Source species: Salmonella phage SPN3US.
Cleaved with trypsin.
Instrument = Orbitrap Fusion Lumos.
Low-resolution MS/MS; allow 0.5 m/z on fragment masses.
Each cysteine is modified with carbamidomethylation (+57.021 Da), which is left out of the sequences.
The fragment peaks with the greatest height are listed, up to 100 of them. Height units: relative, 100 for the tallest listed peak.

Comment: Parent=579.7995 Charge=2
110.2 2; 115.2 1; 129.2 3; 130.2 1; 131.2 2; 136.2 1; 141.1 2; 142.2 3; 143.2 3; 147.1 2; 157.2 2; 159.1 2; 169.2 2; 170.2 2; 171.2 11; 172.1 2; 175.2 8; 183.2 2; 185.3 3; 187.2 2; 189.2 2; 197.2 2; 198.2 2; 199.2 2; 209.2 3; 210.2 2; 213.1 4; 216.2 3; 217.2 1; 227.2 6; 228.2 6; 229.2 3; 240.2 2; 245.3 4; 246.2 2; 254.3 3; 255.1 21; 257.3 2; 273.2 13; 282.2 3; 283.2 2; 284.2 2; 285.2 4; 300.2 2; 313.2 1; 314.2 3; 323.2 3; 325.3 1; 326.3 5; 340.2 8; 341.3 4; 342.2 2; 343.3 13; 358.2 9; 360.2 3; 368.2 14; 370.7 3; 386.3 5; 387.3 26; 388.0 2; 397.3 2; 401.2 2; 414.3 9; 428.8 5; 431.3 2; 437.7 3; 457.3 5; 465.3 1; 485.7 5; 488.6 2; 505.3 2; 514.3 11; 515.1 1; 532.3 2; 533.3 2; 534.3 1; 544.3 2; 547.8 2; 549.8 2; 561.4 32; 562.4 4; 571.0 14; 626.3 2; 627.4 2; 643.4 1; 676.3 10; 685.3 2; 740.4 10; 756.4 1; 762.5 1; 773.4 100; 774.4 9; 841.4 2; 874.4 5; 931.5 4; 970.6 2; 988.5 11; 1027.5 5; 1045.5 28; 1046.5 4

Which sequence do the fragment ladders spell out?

For the precursor at m/z 579.7995 in charge state 2+, the neutral mass is 1157.584 Da.

Stepping through the y ions from the C-terminus, beginning from water plus a proton (19.018):
y1 175.2: +156.2 = R
y3 343.3: +168.1 = possibly A + P
y4 414.3: +71.0 = A
y5 561.4: +147.1 = F
y6 676.3: +114.9 = D
y7 773.4: +97.1 = P
y8 874.4: +101.0 = T
y9 931.5: +57.1 = G
y10 988.5: +57.0 = G
y11 1045.5: +57.0 = G
Subtract the last y ion from the whole peptide (MH+): 113.1 = L/I

Starting from a proton (1.007), the b series reads from the N-terminus:
b2 171.2: +170.2 = possibly A + V, or G + L/I
b? 285.2: +114.0 = a gap consistent with N, or G + G
b? 386.3: +101.1 = T

Sequence with mass gaps: LGGGTPDFA[gap 168.1]R. Each L may be isoleucine.

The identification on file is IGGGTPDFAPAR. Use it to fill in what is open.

PA accounts for the 168.1 gap (calc. 168.090).
Whole peptide: calculated 1157.583 Da, measured 1157.584.

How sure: 0.99
Fragment matches:
- a2, 143.2
- y1-H2O, 157.2
- b2, 171.2
- y1, 175.2
- b4, 285.2
- y3-NH3, 326.3
- y3, 343.3
- a5, 358.2
- b5-H2O, 368.2
- b5, 386.3
- y7 2+, 387.3
- y4, 414.3
- y11-H2O 2+, 514.3
- y5, 561.4
- y5 isotope, 562.4
- parent-H2O 2+, 571.0
- y6, 676.3
- y7, 773.4
- y7 isotope, 774.4
- y8, 874.4
- y9, 931.5
- y10, 988.5
- y11-H2O, 1027.5
- y11, 1045.5
- y11 isotope, 1046.5